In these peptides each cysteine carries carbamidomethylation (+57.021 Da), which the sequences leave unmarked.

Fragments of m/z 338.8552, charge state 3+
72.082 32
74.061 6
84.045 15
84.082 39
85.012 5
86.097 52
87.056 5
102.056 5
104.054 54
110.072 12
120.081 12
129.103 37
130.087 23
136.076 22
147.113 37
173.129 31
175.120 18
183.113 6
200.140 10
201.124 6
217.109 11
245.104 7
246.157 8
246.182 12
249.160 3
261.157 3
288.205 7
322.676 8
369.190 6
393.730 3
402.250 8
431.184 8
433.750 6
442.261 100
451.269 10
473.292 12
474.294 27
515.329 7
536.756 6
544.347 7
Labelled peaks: V immonium at 72.082; L/I immonium at 86.097; M immonium at 104.054; y1 at 175.120; y2 at 246.157; internal PRD at 369.190; y7 2+ at 393.730; y4 at 402.250; y8-NH3 2+ at 433.750; y8 2+ at 442.261; y5 at 515.329
Leading candidate: MPRDLGVAR (firm)
Modified residues: none
Elemental formula: C42H75N15O12S
Calculated mass: 1013.5440 Da
Mass error: -0.3 ppm
Backbone bonds with an ion: 6 of 8
From protein: Tartrate-resistant acid phosphatase type 5 (Acp5, Q05117)
Observed mass: 1013.544 Da

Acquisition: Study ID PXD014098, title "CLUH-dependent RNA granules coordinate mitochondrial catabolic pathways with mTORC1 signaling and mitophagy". The biological material was derived from Mus musculus. Sample details: material: primary hepatocytes; genotype: liver-specific Cluh knockout. The proteins were cleaved with trypsin. The spectra come from Q Exactive, and fragmentation was by HCD.